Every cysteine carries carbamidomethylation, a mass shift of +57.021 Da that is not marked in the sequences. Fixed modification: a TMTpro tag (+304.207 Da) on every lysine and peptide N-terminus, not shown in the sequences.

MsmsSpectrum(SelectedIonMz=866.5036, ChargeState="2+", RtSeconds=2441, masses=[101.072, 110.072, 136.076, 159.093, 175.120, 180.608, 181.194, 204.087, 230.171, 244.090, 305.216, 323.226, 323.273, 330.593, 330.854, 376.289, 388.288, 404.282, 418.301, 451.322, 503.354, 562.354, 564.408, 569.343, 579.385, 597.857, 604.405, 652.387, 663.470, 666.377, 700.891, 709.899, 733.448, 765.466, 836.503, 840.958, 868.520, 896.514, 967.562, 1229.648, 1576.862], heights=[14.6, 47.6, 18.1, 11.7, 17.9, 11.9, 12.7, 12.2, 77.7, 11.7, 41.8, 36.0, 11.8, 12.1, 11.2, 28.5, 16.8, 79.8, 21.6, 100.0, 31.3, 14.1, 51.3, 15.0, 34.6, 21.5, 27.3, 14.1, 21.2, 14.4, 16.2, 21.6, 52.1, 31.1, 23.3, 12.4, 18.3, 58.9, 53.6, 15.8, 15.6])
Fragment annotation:
- 101.072: imm(Q)
- 136.076: imm(Y)
- 159.093: imm(W)
- 305.216: tag ion
- 376.289: a1
- 404.282: b1
- 451.322: y1
- 503.354: b2
- 562.354: y2-NH3
- 579.385: y2
- 604.405: b3
- 733.448: b4
- 765.466: y3
- 836.503: y4
- 868.520: a5
- 896.514: b5
- 967.562: b6
- 1229.648: y7
Hits:
1) VVTEYAWQK - confident, 99%
Chemical formula: C69[13C]14H128N14[15N]4O21
Monoisotopic mass: 1730.9853 Da
Precursor error: +4.3 ppm
Matched intensity: 56%
Protein: Glutamate receptor ionotropic, delta-2 (Grid2, Q61625)
Residues: 159-167
Neutral mass: 1730.993 Da

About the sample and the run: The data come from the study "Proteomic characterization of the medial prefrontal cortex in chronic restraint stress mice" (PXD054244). The origin of the sample is Mus musculus. Recorded for this sample: material: medial prefrontal cortex. Digestion enzyme: trypsin. Data were collected on Orbitrap Fusion Lumos.